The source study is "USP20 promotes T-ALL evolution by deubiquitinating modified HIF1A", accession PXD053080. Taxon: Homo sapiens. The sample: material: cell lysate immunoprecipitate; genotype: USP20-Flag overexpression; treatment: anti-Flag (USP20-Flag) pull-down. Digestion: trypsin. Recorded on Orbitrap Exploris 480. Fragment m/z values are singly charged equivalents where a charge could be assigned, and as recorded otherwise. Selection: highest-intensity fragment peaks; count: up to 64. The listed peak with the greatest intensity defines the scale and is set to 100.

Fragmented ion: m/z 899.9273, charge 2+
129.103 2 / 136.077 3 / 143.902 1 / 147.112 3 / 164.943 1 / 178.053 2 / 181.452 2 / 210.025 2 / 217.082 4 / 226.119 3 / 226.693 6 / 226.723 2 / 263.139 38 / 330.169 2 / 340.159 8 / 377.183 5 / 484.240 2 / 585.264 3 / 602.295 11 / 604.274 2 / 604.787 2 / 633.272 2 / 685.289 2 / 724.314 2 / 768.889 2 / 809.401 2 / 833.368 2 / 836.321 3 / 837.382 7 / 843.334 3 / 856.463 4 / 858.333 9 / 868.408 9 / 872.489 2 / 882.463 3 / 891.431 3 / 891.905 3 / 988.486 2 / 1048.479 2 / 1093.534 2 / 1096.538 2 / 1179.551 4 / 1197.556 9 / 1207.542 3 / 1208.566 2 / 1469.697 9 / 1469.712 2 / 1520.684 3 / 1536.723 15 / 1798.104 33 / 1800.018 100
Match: TDLPEEKPDATPQNPF
Confidence: 85%
Lower-ranked matches: none of these, 15%
Molecular formula: C79H119N19O29 | Theoretical neutral mass: 1797.8421 Da | Intensity explained: 30% | Bonds covered: 5 of 15 | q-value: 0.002 | Protein: SH3 and PX domain-containing protein 2B (SH3PXD2B, A1X283) | Species: Homo sapiens | Measured neutral mass: 1797.840 Da | Specificity: one end was not made by the enzyme | Stretches of unproven order: T1-D2, P4-T11, P12-Q13, P15-F16
Fragment matches:
217.082: b2
263.139: y2
330.169: b3
377.183: y3
484.240: int PEEK
585.264: y5-NH3
602.295: y5
1096.538: y10-H2O
1179.551: b11-H2O
1197.556: b11
1469.697: y13
1536.723: b14